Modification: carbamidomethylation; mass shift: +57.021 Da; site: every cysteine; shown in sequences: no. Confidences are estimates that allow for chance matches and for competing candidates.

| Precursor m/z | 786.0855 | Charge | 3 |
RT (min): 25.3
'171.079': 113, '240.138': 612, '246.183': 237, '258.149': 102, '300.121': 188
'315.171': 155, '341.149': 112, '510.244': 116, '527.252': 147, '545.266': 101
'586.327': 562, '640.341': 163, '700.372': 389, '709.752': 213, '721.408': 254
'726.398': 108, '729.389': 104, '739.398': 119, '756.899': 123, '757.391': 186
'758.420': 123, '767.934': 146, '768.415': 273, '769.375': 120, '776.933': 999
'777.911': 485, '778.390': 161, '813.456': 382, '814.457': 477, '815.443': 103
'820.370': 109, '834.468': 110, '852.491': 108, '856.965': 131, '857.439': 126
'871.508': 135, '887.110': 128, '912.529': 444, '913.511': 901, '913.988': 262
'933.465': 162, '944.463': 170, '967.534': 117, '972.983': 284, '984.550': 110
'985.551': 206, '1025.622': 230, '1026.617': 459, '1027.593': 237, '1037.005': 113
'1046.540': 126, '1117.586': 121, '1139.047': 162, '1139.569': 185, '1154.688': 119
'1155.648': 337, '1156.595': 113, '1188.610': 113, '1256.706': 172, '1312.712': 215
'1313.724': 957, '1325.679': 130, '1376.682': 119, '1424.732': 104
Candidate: SSENILTVHEQANVESLKETK, probability 60%; alternatively GEIVNMLEGSGRQSRNLKPDR, probability 5%
The evidence is split between these peptides.
Annotated peaks (best match): 834.468 = y7 | 756.899 = y13++

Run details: Origin (species): Homo sapiens. Proteins were cut into peptides with trypsin. Measured on Q Exactive (HCD).